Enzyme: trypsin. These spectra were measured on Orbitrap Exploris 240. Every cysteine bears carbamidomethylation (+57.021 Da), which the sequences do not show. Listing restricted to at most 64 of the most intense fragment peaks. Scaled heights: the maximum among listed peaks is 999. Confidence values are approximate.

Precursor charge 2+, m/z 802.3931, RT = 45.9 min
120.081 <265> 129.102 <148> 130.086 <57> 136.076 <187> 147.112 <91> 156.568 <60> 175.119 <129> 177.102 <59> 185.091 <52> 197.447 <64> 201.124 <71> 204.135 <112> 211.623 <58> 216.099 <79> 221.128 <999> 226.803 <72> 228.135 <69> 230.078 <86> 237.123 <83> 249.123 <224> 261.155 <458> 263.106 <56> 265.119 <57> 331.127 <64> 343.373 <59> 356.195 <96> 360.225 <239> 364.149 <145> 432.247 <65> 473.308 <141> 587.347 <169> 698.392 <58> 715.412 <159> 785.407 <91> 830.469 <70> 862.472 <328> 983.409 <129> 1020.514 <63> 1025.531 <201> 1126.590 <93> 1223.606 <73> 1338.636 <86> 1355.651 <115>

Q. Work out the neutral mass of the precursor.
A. First m/z − 1.00728, then × 2: 1602.772 Da.

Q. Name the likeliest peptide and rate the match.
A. TFDNTYFQNLVGGK
Conf.: 99%

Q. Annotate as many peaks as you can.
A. 120.081 is imm. F | 129.102 is y1-H2O | 130.086 is y1-NH3 | 136.076 is imm. Y | 147.112 is y1 | 204.135 is y2 | 216.099 is internal NT | 221.128 is a2 | 228.135 is internal NL | 230.078 is internal DN | 237.123 is internal TY-CO | 249.123 is b2 | 261.155 is y3 | 265.119 is internal TY | 331.127 is internal DNT | 360.225 is y4 | 364.149 is b3 | 473.308 is y5 | 587.347 is y6 | 698.392 is y7-NH3 | 715.412 is y7 | 862.472 is y8 | 1025.531 is y9 | 1126.590 is y10 | 1223.606 is y11-NH3 | 1338.636 is y12-NH3 | 1355.651 is y12

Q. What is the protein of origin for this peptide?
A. Peroxidase (OLEA9_A050416, A0A8S0SSW9), residues 248 to 261.